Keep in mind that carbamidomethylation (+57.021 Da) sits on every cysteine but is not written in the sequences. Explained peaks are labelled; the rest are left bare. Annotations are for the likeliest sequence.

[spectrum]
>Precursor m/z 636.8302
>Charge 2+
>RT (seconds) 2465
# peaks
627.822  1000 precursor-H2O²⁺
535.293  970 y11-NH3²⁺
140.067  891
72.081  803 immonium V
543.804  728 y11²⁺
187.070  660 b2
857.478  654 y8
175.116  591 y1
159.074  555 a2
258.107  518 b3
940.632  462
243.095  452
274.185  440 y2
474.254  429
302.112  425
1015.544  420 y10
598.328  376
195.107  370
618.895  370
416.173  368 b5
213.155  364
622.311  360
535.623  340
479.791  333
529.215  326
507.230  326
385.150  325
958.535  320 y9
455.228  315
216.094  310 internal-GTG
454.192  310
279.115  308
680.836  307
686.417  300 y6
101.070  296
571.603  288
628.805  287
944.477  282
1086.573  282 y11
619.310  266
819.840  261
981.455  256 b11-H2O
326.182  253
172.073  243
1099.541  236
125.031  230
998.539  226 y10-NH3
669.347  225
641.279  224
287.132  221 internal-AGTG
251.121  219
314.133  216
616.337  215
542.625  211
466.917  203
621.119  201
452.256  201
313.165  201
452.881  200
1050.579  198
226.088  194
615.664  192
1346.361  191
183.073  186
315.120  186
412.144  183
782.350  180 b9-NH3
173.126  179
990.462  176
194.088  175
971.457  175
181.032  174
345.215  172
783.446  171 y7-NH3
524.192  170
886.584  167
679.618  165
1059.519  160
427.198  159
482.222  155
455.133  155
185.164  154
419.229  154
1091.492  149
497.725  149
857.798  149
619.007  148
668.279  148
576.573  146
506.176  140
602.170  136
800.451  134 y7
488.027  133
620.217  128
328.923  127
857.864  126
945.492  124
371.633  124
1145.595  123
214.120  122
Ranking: {"GEAGTGNVIEAVR": 0.99}
Formula: C52H89N17O20
Share of listed intensity explained: 36%
Protein: pyridoxal 5'-phosphate synthase (glutamine hydrolyzing) (L484_022003, W9RXB1)
Residues: 167-179
Neutral mass: 1271.646 Da
Order not fixed by the main ion series: G1-E2, V8-A11

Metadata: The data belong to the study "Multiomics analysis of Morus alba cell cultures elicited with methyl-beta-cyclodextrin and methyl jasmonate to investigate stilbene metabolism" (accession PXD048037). This sample is of Morus alba origin. The sample: material: suspension culture cells; extract: total protein, phenol extraction, tryptic digest. Proteins were cut into peptides with trypsin. Instrument: 6550 iFunnel Q-TOF LC/MS, CID.